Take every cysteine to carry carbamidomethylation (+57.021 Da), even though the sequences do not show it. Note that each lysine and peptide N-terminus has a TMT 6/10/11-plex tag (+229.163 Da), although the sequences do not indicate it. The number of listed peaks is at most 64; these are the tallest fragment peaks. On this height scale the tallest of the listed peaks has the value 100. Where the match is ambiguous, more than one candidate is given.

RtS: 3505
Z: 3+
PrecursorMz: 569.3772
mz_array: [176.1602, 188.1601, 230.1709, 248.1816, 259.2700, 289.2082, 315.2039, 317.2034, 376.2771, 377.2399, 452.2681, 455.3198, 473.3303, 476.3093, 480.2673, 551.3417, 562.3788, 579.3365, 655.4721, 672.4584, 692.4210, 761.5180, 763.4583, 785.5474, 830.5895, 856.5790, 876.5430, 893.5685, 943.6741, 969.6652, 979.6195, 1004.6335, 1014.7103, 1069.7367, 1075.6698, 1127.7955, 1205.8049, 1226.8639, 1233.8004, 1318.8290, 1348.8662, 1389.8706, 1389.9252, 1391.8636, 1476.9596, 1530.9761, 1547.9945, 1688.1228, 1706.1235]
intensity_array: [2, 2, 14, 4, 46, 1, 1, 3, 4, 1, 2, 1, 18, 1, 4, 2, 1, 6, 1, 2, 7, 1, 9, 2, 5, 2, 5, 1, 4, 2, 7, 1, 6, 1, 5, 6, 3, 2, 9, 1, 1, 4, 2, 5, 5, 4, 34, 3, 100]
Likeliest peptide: SYVLAIKPK (confidence 0.99)
Theoretical neutral mass: 1705.1111 Da; Explained intensity: 61%; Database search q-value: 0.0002; Source protein: Putative Rieske 2Fe-2S iron-sulfur protein YhfW (yhfW, O07622); Residues: 255-263; Protein's organism: Bacillus subtilis
Fragment assignments: {"cleaved tag": 230.1709, "a1": 289.2082, "b1": 317.2034, "y1": 376.2771, "a2": 452.2681, "y2-18": 455.3198, "y2": 473.3303, "b2": 480.2673, "a3": 551.3417, "b3": 579.3365, "internal-LAIK": 655.4721, "b4": 692.4210, "b5": 763.4583, "y3": 830.5895, "b6": 876.5430, "y4": 943.6741, "y5": 1014.7103, "y6": 1127.7955, "a7": 1205.8049, "y7": 1226.8639, "b7": 1233.8004, "y8": 1389.9252, "precursor": 1706.1235}

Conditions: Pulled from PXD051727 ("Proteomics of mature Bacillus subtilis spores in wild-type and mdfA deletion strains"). Sample origin: Bacillus subtilis PY79. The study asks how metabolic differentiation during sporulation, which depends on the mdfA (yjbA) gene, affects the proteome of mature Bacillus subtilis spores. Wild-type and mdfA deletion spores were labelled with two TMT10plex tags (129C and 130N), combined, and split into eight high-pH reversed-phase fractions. Experimental condition: strain: PY79; material: mature spores; extract: high pH reversed-phase peptide fraction; fraction: 8. The protease used was trypsin. Acquired on Orbitrap Fusion.